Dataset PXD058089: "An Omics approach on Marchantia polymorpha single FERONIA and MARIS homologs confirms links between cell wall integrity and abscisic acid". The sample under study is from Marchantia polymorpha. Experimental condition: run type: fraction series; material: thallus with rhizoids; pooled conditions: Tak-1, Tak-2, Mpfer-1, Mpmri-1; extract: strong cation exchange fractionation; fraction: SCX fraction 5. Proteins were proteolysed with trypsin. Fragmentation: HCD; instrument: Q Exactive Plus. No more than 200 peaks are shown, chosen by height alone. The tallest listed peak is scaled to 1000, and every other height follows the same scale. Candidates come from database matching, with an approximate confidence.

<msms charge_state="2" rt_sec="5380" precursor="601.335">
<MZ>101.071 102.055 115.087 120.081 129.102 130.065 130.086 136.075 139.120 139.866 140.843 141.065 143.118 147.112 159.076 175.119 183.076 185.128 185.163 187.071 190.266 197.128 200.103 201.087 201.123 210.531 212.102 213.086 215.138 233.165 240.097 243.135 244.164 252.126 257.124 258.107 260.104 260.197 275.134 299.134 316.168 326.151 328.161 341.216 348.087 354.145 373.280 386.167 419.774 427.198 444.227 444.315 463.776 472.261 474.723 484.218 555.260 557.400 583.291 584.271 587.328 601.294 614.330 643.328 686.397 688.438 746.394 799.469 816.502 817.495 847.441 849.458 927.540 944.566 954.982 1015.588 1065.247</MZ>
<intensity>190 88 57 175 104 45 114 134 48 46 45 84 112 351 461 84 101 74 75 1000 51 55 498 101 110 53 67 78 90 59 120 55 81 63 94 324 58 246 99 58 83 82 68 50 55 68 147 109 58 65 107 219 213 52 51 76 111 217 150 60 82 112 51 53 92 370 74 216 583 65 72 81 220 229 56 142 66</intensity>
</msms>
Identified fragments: 187.071 b2, 816.502 y7, 200.103 internal AQ, 159.076 a2, 688.438 y6, 147.112 y1, 258.107 b3, 260.197 y2, 944.566 y8, 927.540 y8-17, 444.315 y4, 557.400 y5, 799.469 y7-17, 101.071 imm Q, 373.280 y3, 1015.588 y9, 240.097 b3-18, 130.086 y1-17, 386.167 b4, 444.227 internal QMLA, 129.102 y1-18, 257.124 internal QQ, 316.168 internal MLA, 185.128 internal LA, 328.161 internal AQQ, 260.104 internal QM
Proposed peptides:
1. DAAQQMLALLK | 99%
Mods: none
Chemical formula: C52H92N14O16S
Monoisotopic mass: 1200.6536 Da
Residues whose order the peaks leave open: D1-A2